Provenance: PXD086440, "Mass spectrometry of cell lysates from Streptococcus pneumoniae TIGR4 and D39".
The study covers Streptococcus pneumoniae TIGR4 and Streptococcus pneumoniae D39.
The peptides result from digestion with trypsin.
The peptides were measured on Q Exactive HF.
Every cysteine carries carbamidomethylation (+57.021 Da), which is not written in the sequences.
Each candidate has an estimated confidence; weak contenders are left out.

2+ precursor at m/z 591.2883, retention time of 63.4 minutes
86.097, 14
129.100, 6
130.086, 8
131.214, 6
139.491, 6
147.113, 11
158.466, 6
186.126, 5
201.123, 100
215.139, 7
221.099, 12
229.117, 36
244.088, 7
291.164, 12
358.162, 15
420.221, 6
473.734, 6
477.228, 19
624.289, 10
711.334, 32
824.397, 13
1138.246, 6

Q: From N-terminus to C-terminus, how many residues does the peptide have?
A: A total of 11 residues.

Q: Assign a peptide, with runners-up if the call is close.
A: DLEISFGEGSK - almost certain, 99%

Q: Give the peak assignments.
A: 86.097: immonium L/I | 129.100: y1-H2O | 130.086: y1-NH3 | 147.113: y1 | 201.123: a2 | 229.117: b2 | 291.164: y3 | 358.162: b3 | 477.228: y5 | 624.289: y6 | 711.334: y7 | 824.397: y8

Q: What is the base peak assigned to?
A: m/z 201.123 is due to a2, that is, the first 2 residues (DL), charge 1+, minus CO.

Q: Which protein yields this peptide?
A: Oligopeptide transport ATP-binding protein AmiF (amiF, P18766, Streptococcus pneumoniae), residues 10 to 20.

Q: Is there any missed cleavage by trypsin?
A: No site was missed.